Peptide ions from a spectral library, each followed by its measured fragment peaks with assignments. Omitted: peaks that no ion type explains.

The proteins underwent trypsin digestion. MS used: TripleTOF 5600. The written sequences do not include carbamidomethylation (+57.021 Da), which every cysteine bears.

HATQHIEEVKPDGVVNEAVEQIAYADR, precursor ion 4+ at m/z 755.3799
(110.071,12) "H immonium"
(175.117,10) "y1"
(290.147,8) "y2"
(310.156,6) "b3"
(361.185,25) "y3"
(369.175,14) "int. PDGV"
(409.707,8) "y7-18(2+)"
(438.210,8) "b4"
(473.724,8) "b8(2+)"
(524.245,73) "y4"
(575.271,16) "b5"
(595.284,100) "y5"
(652.327,29) "b18(3+)"
(708.365,55) "y6"
(771.394,10) "b14(2+)"
(808.757,10) "b22(3+)"
(819.399,12) "y7-17"
(836.432,33) "y7"
(877.952,10) "b16(2+)"
(946.451,22) "b8"
(965.474,83) "y8"
(1027.521,16) "b19(2+)"
(1045.512,12) "b9"
(1064.538,31) "y9"
(1092.547,12) "y20-18(2+)"
(1135.592,10) "y10"
(1156.078,10) "b21(2+)"
(1239.602,4) "b23-17(2+)"
(1954.960,36) "b18"
(2183.070,14) "b20"
How sure: very strong

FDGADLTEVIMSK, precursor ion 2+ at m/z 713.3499
(120.082,80) "F immonium"
(244.092,36) "int. DGA"
(263.104,28) "b2"
(478.267,37) "y4"
(601.260,25) "b6-18"
(704.340,27) "precursor-18(2+)"
(706.378,43) "y6"
(807.424,100) "y7"
(1035.537,76) "y9"
(1061.510,23) "b10"
(1106.582,20) "y10"
(1163.603,92) "y11"
(1278.606,42) "y12"
How sure: very strong